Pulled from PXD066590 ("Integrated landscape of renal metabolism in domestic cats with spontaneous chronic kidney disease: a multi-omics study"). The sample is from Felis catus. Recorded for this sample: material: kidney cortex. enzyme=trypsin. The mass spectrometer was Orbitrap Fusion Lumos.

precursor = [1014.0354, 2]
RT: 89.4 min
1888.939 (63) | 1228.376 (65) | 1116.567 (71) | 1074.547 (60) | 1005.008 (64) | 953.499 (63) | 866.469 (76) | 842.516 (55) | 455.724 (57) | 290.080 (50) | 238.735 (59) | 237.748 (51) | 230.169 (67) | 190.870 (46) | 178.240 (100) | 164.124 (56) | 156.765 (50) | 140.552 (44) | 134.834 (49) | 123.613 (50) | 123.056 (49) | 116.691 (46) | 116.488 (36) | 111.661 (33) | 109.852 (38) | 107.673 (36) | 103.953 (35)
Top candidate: [TMT6plex]-LEEGGPVYSPPPEATVR (confidence 60%)
Neutral mass: 2026.056 Da
Explained peaks:
866.469  y8
953.499  y9 +S
1116.567  y10 +Y
1074.547  b8
230.169  tag ion